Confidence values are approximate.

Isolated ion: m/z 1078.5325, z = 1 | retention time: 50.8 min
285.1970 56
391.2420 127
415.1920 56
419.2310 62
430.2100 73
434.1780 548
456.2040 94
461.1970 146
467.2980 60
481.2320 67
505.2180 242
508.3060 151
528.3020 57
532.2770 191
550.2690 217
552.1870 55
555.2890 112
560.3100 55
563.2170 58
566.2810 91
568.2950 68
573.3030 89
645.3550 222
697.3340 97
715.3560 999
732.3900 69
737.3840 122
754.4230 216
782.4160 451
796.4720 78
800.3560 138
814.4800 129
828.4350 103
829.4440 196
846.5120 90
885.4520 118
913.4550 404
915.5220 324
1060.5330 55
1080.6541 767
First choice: SYLPLAHMF (prob. 99%)
Calculated mass: 1077.5317 Da; Mass error: -6.0 ppm; Intensity explained: 50%; Bonds covered: 6 of 8; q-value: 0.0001; Measured neutral mass: 1077.525 Da; Residues whose order the peaks leave open: S1-Y2, P4-L5
Marked peaks: 419.2310 is int(PLAH), 434.1780 is y3, 505.2180 is y4, 550.2690 is int(PLAHM), 645.3550 is b6, 715.3560 is y6, 754.4230 is a7, 782.4160 is b7, 828.4350 is y7, 885.4520 is a8, 913.4550 is b8, 1060.5330 is precursor-H2O

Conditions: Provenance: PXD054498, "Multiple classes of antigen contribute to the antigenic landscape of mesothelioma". Sample origin: Homo sapiens. Recorded for this sample: material: pleural effusion cells; clinical group: epithelioid malignant pleural mesothelioma; extract: HLA class I peptides (W6/32 immunoprecipitation). Note that the peptides were measured with no protease digestion. Mass spectrometer: Bruker Daltonics timsTOF series.